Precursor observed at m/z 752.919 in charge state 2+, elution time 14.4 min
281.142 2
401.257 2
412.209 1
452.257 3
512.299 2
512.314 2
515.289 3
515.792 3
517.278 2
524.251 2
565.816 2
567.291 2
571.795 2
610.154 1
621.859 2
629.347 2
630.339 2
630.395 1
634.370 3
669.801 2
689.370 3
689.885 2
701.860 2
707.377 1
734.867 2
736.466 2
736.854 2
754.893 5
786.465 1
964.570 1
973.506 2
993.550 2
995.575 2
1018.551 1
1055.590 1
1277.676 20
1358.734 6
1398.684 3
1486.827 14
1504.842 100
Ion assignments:
mz,ion
452.257,y4
707.377,y7
993.550,y10
1277.676,y12
512.299,b4
629.347,b12^2
1358.734,b13
689.370,y7-H2O
630.339,y12-H2O^2
1504.842,parent
First choice: KVFHGTKGPTFGTK
Chance of being right: 0.90
Chemical formula: C70H109N19O18
Calculated mass: 1503.8198 Da
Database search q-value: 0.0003
Residues whose order the peaks leave open: K1-V2, F3-H4, G5-K7, G8-T10, F11-G12

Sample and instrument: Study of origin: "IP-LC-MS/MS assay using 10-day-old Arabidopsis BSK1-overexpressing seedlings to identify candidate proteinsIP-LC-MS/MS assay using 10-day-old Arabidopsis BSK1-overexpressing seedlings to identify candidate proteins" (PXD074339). The sample analysed here came from Arabidopsis thaliana. Conditions of this sample: material: seedlings; time: 10 days; extract: anti-GFP immunoprecipitation. Cleaved with trypsin. MS/MS on timsTOF Pro, fragmentation by CID.